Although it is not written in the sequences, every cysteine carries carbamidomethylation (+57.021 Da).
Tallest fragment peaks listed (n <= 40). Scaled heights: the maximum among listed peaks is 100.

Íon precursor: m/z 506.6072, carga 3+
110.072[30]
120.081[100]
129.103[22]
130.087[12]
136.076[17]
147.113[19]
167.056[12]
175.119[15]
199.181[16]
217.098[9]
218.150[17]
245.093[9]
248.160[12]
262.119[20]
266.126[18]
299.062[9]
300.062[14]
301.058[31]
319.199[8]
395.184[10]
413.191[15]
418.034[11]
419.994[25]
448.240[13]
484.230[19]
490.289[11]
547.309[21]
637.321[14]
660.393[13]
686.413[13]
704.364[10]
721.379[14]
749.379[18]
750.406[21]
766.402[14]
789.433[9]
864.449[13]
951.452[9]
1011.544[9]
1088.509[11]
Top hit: LIDQSTAEIVETAK (0.99)
Modified residues: none
Matched intensity: 24%
Source protein: Small ribosomal subunit protein uS10 (rpsJ, A0A0M2G8G7)
Location: 17-30
Fragment matches: 129.10 (y1-H2O); 547.31 (y5); 147.11 (y1); 218.15 (y2); 199.18 (a2); 637.32 (y12-H2O++); 448.24 (y4); 660.39 (y6); 130.09 (y1-NH3); 789.43 (y7); 319.20 (y3)

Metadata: Sample species: Enterobacter cloacae. The protein sample was treated with trypsin for digestion. The instrument was Q Exactive Plus. The software merged each recognised isotope cluster into one peak at charge 1.